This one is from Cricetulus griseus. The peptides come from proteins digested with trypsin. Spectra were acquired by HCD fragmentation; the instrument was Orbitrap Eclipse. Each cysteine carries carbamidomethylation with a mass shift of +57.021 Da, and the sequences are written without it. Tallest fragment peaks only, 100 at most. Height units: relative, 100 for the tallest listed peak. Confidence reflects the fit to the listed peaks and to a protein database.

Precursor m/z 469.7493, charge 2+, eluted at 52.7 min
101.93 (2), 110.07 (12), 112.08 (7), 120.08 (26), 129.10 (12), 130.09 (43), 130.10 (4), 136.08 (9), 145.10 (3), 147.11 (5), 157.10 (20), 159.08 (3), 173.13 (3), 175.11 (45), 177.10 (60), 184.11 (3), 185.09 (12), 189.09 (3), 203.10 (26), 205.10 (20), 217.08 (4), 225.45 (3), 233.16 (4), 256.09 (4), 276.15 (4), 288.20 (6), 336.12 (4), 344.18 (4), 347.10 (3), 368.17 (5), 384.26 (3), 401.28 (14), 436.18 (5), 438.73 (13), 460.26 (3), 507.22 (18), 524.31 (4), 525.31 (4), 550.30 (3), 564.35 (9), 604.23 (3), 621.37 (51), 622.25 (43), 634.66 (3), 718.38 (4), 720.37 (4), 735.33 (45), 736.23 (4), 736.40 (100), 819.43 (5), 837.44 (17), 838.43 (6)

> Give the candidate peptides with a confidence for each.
{"TTDGYLLR": "99%"}

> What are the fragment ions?
mz,ion
136.08,imm. Y
175.11,a2
185.09,b2-H2O
189.09,int TD-CO
203.10,b2
217.08,int TD
288.20,y2
384.26,y3-NH3
401.28,y3
564.35,y4
621.37,y5
718.38,y6-H2O
736.40,y6
819.43,y7-H2O
837.44,y7
Another precursor seems to contribute: GFLDACEK (2+, m/z 470.21): y1 147.11, b2 205.10, y2 276.15, y3 436.18, y4 507.22, y5 622.25, y6 735.33